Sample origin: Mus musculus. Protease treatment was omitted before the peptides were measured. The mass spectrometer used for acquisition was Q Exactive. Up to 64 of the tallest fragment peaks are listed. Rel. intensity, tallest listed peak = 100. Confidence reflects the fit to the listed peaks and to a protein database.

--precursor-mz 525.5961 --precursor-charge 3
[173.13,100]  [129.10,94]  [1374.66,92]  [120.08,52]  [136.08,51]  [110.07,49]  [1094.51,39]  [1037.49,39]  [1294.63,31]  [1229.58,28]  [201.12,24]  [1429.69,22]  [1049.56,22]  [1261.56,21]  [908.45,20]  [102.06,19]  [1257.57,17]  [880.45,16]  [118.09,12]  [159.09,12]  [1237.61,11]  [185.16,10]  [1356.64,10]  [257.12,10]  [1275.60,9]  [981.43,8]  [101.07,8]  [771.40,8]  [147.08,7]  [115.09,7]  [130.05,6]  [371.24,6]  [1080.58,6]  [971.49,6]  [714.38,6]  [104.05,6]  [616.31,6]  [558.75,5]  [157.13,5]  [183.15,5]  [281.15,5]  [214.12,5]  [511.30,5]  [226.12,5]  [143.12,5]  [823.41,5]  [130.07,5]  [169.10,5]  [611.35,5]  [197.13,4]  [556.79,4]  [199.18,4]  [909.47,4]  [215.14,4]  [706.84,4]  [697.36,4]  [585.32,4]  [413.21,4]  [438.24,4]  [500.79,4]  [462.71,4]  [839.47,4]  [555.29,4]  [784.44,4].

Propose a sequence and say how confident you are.
* SLINRNIC[+57.0215]HEGYV (confidence 98%)

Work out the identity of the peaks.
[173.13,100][a2]  [129.10,94][?]  [1374.66,92][y11]  [120.08,52][?]  [136.08,51][imm Y]  [110.07,49][imm H]  [1094.51,39][?]  [1037.49,39][?]  [1294.63,31][b11]  [1229.58,28][?]  [201.12,24][b2]  [1429.69,22][?]  [1049.56,22][?]  [1261.56,21][y10]  [908.45,20][?]  [102.06,19][imm E]  [1257.57,17][?]  [880.45,16][?]  [118.09,12][y1]  [159.09,12][?]  [1237.61,11][b10]  [185.16,10][?]  [1356.64,10][y11-H2O]  [257.12,10][?]  [1275.60,9][?]  [981.43,8][?]  [101.07,8][?]  [771.40,8][?]  [147.08,7][?]  [115.09,7][?]  [130.05,6][?]  [371.24,6][?]  [1080.58,6][?]  [971.49,6][?]  [714.38,6][?]  [104.05,6][?]  [616.31,6][?]  [558.75,5][?]  [157.13,5][?]  [183.15,5][?]  [281.15,5][y2]  [214.12,5][?]  [511.30,5][?]  [226.12,5][?]  [143.12,5][?]  [823.41,5][?]  [130.07,5][?]  [169.10,5][?]  [611.35,5][?]  [197.13,4][?]  [556.79,4][?]  [199.18,4][?]  [909.47,4][?]  [215.14,4][?]  [706.84,4][?]  [697.36,4][?]  [585.32,4][?]  [413.21,4][?]  [438.24,4][?]  [500.79,4][?]  [462.71,4][?]  [839.47,4][?]  [555.29,4][?]  [784.44,4][?].

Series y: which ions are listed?
y1, y2, y10 and y11.

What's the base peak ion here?
m/z 173.13 is due to a2, that is, the first 2 residues (SL), charge 1+, minus CO.

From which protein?
Gastrin-releasing peptide receptor (Grpr, P21729), residues 372 to 384.

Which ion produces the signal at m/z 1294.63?
The signal at m/z 1294.63 corresponds to b11, namely the first 11 residues (SLINRNICHEG), charge 1+.